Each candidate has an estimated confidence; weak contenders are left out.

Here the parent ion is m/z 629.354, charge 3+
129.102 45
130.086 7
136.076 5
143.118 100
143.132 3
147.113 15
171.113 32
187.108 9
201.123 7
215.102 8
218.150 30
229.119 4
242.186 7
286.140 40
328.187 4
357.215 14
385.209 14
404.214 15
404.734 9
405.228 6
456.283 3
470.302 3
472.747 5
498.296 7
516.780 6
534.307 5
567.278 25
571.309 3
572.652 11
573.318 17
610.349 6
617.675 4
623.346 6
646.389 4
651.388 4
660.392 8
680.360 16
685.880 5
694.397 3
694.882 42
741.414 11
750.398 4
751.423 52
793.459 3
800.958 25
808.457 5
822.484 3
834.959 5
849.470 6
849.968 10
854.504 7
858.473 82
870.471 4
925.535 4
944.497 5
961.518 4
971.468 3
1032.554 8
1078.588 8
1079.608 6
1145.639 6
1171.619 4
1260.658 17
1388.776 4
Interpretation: GLDVLKDIAH[Oxidation]KLYGEAK
How sure: fairly high
Chemical formula: C85H140N22O26; Explained intensity: 94%; Protein match: Putative arsenical pump-driving ATPase (arsA, Q6M0V5); Position in protein: 319-335; Organism: Methanococcus maripaludis; Observed mass: 1885.040 Da; Residues whose order the peaks leave open: G14-E15
Interpreted peaks:
* 129.102 = y1-H2O
* 130.086 = y1-NH3
* 136.076 = immonium Y
* 143.118 = a2
* 147.113 = y1
* 171.113 = b2
* 187.108 = internal DV-CO
* 201.123 = y2-NH3
* 215.102 = internal DV
* 218.150 = y2
* 229.119 = internal LD
* 242.186 = internal LK
* 286.140 = b3
* 328.187 = internal LDV
* 357.215 = a4
* 385.209 = b4
* 404.214 = y4
* 404.734 = y7++
* 456.283 = internal DVLK
* 472.747 = y8-NH3++
* 498.296 = b5
* 516.780 = y9++
* 534.307 = y14+++
* 567.278 = y5
* 572.652 = y15+++
* 573.318 = y10++
* 610.349 = y16+++
* 623.346 = precursor-H2O+++
* 651.388 = b12-H2O++
* 660.392 = b12++
* 680.360 = y6
* 685.880 = y12-H2O++
* 694.882 = y12++
* 741.414 = b7
* 751.423 = y13++
* 800.958 = y14++
* 808.457 = y7
* 834.959 = b15++
* 849.470 = y15-H2O++
* 849.968 = y15-NH3++
* 854.504 = b8
* 858.473 = y15++
* 870.471 = b16++
* 925.535 = b9
* 944.497 = y8-NH3
* 961.518 = y8
* 1032.554 = y9
* 1078.588 = b10
* 1145.639 = y10
* 1260.658 = y11

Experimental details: Organisms in this study: Nitratidesulfovibrio vulgaris str. Hildenborough and Methanococcus maripaludis S2. The sample: treatment: monoculture; material: whole cells; medium: CCMA medium, anaerobic, 37 °C; time: stationary phase. For digestion, trypsin was used. The fragmentation method was HCD, and the measurements were made on Orbitrap Exploris 480.